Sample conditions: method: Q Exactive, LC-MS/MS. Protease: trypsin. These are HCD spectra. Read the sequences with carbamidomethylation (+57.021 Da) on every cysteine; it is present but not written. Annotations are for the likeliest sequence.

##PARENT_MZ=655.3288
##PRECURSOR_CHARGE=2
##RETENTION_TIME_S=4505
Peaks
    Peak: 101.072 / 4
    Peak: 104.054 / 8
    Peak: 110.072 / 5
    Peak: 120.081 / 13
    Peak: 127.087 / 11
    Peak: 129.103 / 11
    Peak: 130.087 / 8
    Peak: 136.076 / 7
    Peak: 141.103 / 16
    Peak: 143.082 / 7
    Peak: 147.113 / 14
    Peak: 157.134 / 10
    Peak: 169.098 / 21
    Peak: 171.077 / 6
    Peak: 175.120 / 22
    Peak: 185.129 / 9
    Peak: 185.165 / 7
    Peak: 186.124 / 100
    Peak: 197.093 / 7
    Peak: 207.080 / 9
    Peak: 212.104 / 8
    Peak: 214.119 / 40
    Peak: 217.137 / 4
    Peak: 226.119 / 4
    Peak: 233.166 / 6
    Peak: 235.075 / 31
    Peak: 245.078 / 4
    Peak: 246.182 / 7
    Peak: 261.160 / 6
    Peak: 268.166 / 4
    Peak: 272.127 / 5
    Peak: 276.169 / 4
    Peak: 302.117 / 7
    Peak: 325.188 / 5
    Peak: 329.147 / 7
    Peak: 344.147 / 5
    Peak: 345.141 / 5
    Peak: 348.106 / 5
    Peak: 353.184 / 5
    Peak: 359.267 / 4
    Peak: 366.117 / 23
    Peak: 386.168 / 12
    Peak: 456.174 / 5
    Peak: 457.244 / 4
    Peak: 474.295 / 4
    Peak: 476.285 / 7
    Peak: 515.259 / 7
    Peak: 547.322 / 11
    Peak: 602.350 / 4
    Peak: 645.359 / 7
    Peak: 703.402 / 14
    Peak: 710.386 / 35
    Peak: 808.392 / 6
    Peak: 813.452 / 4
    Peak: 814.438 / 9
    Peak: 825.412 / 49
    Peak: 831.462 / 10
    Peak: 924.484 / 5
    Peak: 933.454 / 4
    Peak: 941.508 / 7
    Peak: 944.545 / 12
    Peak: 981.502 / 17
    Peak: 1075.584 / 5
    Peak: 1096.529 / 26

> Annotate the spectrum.
immonium Y at 136.076 | y1+ at 175.120 | a2+ at 186.124 | b2-NH3+ at 197.093 | b2+ at 214.119 | VDG internal at 272.127 | y2+ at 276.169 | b3+ at 329.147 | b4+ at 386.168 | y4+ at 476.285 | y5+ at 547.322 | y6+ at 710.386 | y7-NH3+ at 808.392 | y7+ at 825.412 | y8+ at 924.484 | y9+ at 981.502 | y10+ at 1096.529

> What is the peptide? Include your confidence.
1. NVDGVN(deam)YASITR (confidence 99%)

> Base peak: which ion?
That peak, m/z 186.124, is a2+: the first 2 residues (NV), charge 1+, minus CO.